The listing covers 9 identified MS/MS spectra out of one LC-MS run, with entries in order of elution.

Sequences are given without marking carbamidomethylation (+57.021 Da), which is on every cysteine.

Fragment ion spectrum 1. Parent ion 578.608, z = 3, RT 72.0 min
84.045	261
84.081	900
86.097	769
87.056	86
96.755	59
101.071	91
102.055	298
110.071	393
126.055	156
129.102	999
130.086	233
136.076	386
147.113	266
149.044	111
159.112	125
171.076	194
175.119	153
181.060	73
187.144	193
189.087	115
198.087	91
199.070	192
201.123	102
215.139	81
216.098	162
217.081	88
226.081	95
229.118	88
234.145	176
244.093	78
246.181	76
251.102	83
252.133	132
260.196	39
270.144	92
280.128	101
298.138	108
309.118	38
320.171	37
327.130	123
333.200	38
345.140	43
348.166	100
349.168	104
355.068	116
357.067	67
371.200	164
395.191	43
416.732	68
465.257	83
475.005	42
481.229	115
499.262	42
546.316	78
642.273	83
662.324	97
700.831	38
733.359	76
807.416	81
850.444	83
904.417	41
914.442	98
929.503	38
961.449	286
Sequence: ESVENTLGGNAYQHSK, confident
Cleavages seen: 9 of 15 | Neutral mass: 1732.802 Da
Assignments: [(147.113, "y1"), (234.145, "y2"), (371.200, "y3"), (499.262, "y4"), (662.324, "y5"), (733.359, "y6"), (904.417, "y8"), (961.449, "y9"), (481.229, "y9 2+"), (217.081, "b2"), (129.102, "y1-H2O"), (130.086, "y1-NH3"), (700.831, "y13-H2O 2+"), (199.070, "b2-H2O"), (298.138, "b3-H2O"), (642.273, "b6-H2O"), (102.055, "a1"), (189.087, "a2"), (187.144, "int TL-CO"), (198.087, "int NT-H2O"), (201.123, "int VE-CO"), (215.139, "int TL"), (216.098, "int NT"), (226.081, "int EN-H2O"), (229.118, "int VE"), (244.093, "int EN"), (327.130, "int ENT-H2O"), (345.140, "int ENT"), (84.045, "imm(E-H2O)"), (84.081, "imm(K-NH3)"), (86.097, "imm(L/I)"), (87.056, "imm(N)"), (101.071, "imm(Q)"), (110.071, "imm(H)"), (136.076, "imm(Y)")]

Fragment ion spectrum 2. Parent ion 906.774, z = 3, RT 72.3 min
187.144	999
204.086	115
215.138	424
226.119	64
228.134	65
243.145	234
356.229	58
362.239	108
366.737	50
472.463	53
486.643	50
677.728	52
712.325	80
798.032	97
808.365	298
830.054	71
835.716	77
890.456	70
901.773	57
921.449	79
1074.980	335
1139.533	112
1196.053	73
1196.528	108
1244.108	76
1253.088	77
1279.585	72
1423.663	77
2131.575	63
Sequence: TIINKPNQEQEGSTEQLSDEDKSK, fairly confident
Cleavages seen: 8 of 23 | Neutral mass: 2717.300 Da
Assignments: [(362.239, "y3"), (808.365, "y7"), (921.449, "y8"), (1279.585, "y11"), (1423.663, "y13"), (712.325, "y13 2+"), (1074.980, "y19 2+"), (1196.053, "y21 2+"), (215.138, "b2"), (187.144, "a2"), (228.134, "int IN"), (243.145, "int NK"), (356.229, "int INK")]

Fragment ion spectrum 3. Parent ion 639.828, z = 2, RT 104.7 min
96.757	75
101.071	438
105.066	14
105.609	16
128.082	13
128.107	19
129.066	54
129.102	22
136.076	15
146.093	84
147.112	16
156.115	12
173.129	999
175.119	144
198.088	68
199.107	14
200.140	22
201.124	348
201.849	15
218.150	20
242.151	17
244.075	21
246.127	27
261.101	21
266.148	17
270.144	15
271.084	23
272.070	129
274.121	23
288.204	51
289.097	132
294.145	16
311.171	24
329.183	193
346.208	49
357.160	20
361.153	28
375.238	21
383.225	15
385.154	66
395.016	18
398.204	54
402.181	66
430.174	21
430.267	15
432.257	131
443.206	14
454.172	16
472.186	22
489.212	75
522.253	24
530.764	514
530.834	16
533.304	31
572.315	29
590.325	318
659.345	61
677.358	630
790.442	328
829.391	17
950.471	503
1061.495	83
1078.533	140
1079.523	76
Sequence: SIQCLSGTGSIR, confident
Cleavages seen: 10 of 11 | Neutral mass: 1277.641 Da
Assignments: [(175.119, "y1"), (288.204, "y2"), (375.238, "y3"), (432.257, "y4"), (533.304, "y5"), (590.325, "y6"), (677.358, "y7"), (790.442, "y8"), (950.471, "y9"), (1078.533, "y10"), (201.124, "b2"), (329.183, "b3"), (489.212, "b4"), (572.315, "y6-H2O"), (659.345, "y7-H2O"), (530.764, "y10-H2O 2+"), (311.171, "b3-H2O"), (472.186, "b4-NH3"), (829.391, "b8-H2O"), (173.129, "a2"), (242.151, "int IQ"), (246.127, "int CL-CO"), (261.101, "int QC-CO"), (274.121, "int CL"), (289.097, "int QC"), (361.153, "int CLS"), (402.181, "int IQC"), (101.071, "imm(Q)")]

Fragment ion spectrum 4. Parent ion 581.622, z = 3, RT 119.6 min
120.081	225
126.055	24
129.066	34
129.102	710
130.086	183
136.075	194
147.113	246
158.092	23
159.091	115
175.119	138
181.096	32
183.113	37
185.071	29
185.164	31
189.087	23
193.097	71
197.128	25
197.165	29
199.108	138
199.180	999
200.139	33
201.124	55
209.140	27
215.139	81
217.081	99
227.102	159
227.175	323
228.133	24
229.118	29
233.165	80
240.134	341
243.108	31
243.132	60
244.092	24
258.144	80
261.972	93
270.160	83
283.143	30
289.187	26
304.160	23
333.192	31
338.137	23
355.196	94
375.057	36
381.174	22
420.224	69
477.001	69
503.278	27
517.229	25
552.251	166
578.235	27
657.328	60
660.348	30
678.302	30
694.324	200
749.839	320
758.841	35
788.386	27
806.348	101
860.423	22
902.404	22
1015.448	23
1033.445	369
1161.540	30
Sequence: LIEPEKPEEEESWK, confident
Cleavages seen: 8 of 13 | Neutral mass: 1741.844 Da
Assignments: [(147.113, "y1"), (333.192, "y2"), (420.224, "y3"), (678.302, "y5"), (1033.445, "y8"), (517.229, "y8 2+"), (1161.540, "y9"), (694.324, "y11 2+"), (758.841, "y12 2+"), (227.175, "b2"), (129.102, "y1-H2O"), (130.086, "y1-NH3"), (749.839, "y12-H2O 2+"), (199.180, "a2"), (189.087, "int ES-CO"), (199.108, "int EP-CO"), (215.139, "int IE-CO"), (217.081, "int ES"), (227.102, "int EP"), (240.134, "int EK-H2O"), (243.132, "int IE"), (258.144, "int EK"), (355.196, "int PEK"), (159.091, "imm(W)")]

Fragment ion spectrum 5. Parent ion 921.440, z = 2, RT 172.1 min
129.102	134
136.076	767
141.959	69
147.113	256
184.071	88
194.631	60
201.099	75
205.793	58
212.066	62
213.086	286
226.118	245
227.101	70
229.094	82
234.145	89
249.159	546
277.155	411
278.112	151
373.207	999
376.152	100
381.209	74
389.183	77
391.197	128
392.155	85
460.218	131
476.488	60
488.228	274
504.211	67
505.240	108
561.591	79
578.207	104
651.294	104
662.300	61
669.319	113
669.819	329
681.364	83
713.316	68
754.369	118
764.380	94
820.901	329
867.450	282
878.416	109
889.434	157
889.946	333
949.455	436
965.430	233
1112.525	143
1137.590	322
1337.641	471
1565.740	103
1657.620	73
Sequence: IYNNPQYANLYDPEK, confident
Cleavages seen: 11 of 14 | Neutral mass: 1840.865 Da
Assignments: [(147.113, "y1"), (373.207, "y3"), (488.228, "y4"), (651.294, "y5"), (764.380, "y6"), (878.416, "y7"), (949.455, "y8"), (1112.525, "y9"), (1337.641, "y11"), (669.319, "y11 2+"), (1565.740, "y13"), (277.155, "b2"), (391.197, "b3"), (505.240, "b4"), (129.102, "y1-H2O"), (713.316, "b6-NH3"), (249.159, "a2"), (201.099, "int NN-CO"), (213.086, "int DP"), (226.118, "int PQ"), (227.101, "int PE"), (229.094, "int NN"), (278.112, "int YN"), (376.152, "int YDP"), (389.183, "int PQY"), (392.155, "int YNN"), (460.218, "int PQYA"), (136.076, "imm(Y)")]

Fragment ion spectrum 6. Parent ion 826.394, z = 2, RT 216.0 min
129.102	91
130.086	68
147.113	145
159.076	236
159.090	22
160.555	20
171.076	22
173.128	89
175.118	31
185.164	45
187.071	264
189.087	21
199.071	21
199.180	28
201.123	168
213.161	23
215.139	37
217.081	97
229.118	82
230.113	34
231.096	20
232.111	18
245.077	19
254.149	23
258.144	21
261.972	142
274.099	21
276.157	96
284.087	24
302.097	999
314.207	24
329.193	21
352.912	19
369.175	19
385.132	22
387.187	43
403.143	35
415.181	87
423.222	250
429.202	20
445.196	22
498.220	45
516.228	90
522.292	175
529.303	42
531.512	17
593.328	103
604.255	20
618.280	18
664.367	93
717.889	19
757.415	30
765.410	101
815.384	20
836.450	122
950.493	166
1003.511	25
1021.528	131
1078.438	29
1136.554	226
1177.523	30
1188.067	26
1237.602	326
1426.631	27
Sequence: DADLTDANATAAVFEK, confident
Cleavages seen: 14 of 15 | Neutral mass: 1650.773 Da
Assignments: [(147.113, "y1"), (276.157, "y2"), (423.222, "y3"), (522.292, "y4"), (593.328, "y5"), (664.367, "y6"), (765.410, "y7"), (836.450, "y8"), (950.493, "y9"), (1021.528, "y10"), (1136.554, "y11"), (1237.602, "y12"), (187.071, "b2"), (302.097, "b3"), (415.181, "b4"), (516.228, "b5"), (129.102, "y1-H2O"), (130.086, "y1-NH3"), (258.144, "y2-H2O"), (1003.511, "y10-H2O"), (284.087, "b3-H2O"), (498.220, "b5-H2O"), (159.076, "a2"), (274.099, "a3"), (387.187, "a4"), (189.087, "int TD-CO"), (199.071, "int TD-H2O"), (201.123, "int DL-CO"), (215.139, "int LT"), (217.081, "int TD"), (229.118, "int DL")]

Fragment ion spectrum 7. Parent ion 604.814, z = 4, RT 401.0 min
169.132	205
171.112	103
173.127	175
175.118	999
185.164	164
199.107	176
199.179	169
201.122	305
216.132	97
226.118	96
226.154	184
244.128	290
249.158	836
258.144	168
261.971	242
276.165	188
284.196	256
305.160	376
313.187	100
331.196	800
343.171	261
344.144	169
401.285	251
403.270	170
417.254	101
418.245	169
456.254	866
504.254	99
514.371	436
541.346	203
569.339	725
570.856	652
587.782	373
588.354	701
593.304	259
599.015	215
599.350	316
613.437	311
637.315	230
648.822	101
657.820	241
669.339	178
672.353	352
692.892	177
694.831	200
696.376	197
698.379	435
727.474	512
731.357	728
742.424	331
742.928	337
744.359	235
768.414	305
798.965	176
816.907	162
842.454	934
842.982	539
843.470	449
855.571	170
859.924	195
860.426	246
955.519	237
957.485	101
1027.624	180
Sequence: RGELLESGLFEGNHYGTPKPSK, fairly confident
Cleavages seen: 8 of 21 | Neutral mass: 2415.227 Da
Assignments: [(331.196, "y3"), (593.304, "y11 2+"), (657.820, "y12 2+"), (731.357, "y13 2+"), (859.924, "y16 2+"), (343.171, "b3"), (456.254, "b4"), (569.339, "b5"), (698.379, "b6"), (955.519, "b9"), (216.132, "y2-H2O"), (313.187, "y3-H2O"), (648.822, "y12-H2O 2+"), (276.165, "b5-H2O 2+"), (541.346, "a5"), (258.144, "int SGL"), (860.426, "y16 2+ isotope")]

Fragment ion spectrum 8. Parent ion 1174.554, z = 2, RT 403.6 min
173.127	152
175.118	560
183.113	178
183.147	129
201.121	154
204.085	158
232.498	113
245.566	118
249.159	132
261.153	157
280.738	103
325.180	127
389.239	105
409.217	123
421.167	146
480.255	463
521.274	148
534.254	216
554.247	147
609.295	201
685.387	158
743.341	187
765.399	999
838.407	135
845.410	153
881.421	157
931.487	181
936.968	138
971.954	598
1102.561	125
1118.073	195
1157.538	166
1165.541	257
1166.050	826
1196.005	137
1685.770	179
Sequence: IYEQLSEFISEEDREAFSR, fairly confident
Cleavages seen: 8 of 18 | Neutral mass: 2347.093 Da
Assignments: [(175.118, "y1"), (409.217, "y3"), (480.255, "y4"), (609.295, "y5"), (765.399, "y6"), (743.341, "y12 2+"), (971.954, "y16 2+"), (534.254, "b4"), (249.159, "a2"), (1165.541, "precursor-H2O 2+"), (173.127, "int LS-CO"), (183.113, "int LS-H2O"), (201.121, "int LS"), (421.167, "int YEQ")]

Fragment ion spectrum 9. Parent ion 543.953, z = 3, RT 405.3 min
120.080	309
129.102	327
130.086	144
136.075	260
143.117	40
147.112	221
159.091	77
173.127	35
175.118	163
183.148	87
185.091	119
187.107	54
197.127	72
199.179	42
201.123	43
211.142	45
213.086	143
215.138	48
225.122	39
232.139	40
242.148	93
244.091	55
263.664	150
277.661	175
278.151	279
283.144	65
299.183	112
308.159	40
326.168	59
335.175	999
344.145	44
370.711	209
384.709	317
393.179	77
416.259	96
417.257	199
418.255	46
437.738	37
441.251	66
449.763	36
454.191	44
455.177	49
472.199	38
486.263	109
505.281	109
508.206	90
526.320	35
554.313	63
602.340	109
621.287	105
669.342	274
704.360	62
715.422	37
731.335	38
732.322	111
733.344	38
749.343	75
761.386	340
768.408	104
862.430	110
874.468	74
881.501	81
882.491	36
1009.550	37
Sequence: RIFHDVLQIDDMK, confident
Cleavages seen: 10 of 12 | Neutral mass: 1628.837 Da
Assignments: [(147.112, "y1"), (278.151, "y2"), (393.179, "y3"), (508.206, "y4"), (621.287, "y5"), (749.343, "y6"), (862.430, "y7"), (417.257, "b3"), (554.313, "b4"), (277.661, "b4 2+"), (669.342, "b5"), (335.175, "b5 2+"), (768.408, "b6"), (384.709, "b6 2+"), (881.501, "b7"), (441.251, "b7 2+"), (1009.550, "b8"), (505.281, "b8 2+"), (129.102, "y1-H2O"), (130.086, "y1-NH3"), (731.335, "y6-H2O"), (732.322, "y6-NH3"), (326.168, "b5-H2O 2+"), (526.320, "a4"), (242.148, "int LQ"), (344.145, "int IDD"), (472.199, "int QIDD"), (120.080, "imm(F)")]

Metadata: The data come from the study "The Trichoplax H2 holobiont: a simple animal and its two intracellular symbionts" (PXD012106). The sample under study is from Trichoplax sp. H2. Digested with trypsin. Measured on Q Exactive (HCD).